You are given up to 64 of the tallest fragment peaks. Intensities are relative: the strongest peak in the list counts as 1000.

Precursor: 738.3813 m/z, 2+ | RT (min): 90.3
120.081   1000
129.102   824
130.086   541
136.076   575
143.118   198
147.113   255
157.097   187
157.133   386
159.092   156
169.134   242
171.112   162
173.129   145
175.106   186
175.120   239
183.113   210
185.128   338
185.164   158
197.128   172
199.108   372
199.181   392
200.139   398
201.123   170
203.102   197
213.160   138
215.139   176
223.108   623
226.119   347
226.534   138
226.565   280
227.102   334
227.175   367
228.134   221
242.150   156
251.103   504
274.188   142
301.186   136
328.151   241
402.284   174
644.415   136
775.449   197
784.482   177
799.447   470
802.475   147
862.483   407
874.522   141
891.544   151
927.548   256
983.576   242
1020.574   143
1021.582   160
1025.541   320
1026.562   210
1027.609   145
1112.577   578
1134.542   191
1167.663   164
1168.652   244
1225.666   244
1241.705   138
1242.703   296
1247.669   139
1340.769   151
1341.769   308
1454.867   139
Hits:
#1 SYLSYSMSVIIGR (near certain, 99%)
Modified residues: none
Calculated mass: 1474.7490 Da
Matched intensity: 22%
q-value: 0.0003
Organism: Fervidobacterium pennivorans
Measured neutral mass: 1474.748 Da
Residues whose order the peaks leave open: S1-Y2, S8-G12
Explained peaks: {"223.108": "a2", "1112.577": "y10", "136.076": "immonium Y", "251.103": "b2", "862.483": "y8", "1025.541": "y9", "1225.666": "y11", "175.120": "y1", "775.449": "y7", "644.415": "y6"}

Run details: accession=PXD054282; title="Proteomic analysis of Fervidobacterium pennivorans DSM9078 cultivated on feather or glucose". The analysed material came from Fervidobacterium pennivorans DSM 9078. Conditions of this sample: strain: DSM 9078; genome: CP003260. Digested with trypsin. Tandem mass spectra were obtained on Orbitrap Exploris 480.